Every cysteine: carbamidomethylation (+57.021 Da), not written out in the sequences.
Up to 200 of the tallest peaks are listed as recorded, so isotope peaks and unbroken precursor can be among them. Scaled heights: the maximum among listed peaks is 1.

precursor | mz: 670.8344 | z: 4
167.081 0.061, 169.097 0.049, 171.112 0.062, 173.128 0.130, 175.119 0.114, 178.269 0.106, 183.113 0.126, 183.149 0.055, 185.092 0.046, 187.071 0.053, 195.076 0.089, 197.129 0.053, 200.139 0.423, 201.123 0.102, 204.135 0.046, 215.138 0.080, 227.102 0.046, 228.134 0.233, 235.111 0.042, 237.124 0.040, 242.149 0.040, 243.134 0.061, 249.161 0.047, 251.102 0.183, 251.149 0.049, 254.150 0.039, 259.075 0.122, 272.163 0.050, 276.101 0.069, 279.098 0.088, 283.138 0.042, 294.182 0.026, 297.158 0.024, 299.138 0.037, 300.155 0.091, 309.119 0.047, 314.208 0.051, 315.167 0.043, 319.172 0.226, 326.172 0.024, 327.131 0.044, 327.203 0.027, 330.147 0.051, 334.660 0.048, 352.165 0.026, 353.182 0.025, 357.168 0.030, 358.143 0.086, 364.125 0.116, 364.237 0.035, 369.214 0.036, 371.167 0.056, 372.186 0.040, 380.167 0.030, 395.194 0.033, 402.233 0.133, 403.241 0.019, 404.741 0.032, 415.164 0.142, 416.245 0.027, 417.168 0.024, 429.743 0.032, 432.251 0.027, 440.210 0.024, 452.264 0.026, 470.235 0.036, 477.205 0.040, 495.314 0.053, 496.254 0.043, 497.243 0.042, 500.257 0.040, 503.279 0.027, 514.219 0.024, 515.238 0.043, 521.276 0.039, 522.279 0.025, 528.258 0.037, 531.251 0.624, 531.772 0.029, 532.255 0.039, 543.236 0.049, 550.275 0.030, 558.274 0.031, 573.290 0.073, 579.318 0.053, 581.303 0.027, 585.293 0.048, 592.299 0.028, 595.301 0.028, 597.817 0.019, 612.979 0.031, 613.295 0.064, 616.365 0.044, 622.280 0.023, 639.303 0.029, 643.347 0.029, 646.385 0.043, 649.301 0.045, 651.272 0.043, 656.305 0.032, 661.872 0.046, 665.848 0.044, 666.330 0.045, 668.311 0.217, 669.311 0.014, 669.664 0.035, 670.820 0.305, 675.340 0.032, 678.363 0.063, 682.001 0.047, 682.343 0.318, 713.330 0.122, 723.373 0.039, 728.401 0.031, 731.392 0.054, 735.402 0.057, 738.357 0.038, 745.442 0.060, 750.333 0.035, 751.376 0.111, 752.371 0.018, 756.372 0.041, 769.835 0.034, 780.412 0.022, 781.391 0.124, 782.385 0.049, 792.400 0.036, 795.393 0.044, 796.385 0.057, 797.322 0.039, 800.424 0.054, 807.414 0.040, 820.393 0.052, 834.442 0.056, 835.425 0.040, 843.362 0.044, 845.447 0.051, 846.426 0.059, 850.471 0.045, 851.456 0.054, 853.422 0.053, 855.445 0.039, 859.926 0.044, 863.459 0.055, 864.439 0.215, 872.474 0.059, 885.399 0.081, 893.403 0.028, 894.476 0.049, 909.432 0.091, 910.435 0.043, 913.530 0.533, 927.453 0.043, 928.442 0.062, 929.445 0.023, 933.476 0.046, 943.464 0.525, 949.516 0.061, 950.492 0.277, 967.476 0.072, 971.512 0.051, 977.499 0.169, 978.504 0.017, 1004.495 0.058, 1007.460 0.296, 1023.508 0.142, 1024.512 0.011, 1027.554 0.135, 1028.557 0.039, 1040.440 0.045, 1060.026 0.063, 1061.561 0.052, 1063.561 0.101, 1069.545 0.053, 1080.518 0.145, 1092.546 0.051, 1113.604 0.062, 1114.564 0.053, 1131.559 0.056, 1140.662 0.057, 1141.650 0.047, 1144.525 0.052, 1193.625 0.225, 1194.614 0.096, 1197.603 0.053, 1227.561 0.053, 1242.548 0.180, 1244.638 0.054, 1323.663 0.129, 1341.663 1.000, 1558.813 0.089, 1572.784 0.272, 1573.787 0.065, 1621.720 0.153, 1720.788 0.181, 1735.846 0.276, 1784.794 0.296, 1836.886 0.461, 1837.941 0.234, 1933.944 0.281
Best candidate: QM[Oxidation]VGIEGLTYAGNHGLEILHPDGSR
P(correct): 0.99
Calculated monoisotopic mass: 2679.3075 Da
Precursor error: +0.4 ppm
Cleavages seen: 13 of 24
Source protein: Trehalose 6-phosphate phosphatase (g.36273, A0A1B6GZM0)
Ions assigned: y1 175.119, b2-NH3 259.075, b2 276.101, int. GIE 300.155, y3 319.172, y6 2+ 334.660, b3-NH3 358.143, int. AGNH 380.167, b4-NH3 415.164, y4-NH3 417.168, y5-NH3 514.219, y5 531.251, y5 iso1 532.255, b6-H2O 656.305, y12 2+ 665.848, p-H2O 4+ 666.330, y6 668.311, y6 iso1 669.311, b7-H2O 713.330, y14 2+ 751.376, y7 781.391, b16-H2O 2+ 820.393, y8 894.476, b9-H2O 927.453, b9-NH3 928.442, b9-NH3 iso1 929.445, y11 1193.625, y15 1572.784, y15 iso1 1573.787, y16 1735.846, y17 1836.886

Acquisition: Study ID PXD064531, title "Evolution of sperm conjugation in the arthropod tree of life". The sample: organism: Cuerna striata; material: spermatostyles (pooled from several males); extract: SDS-PAGE gel slice, in-gel tryptic digest; fraction: gel slice 2. Proteins were subjected to digestion with trypsin. The instrument was Orbitrap Fusion Lumos.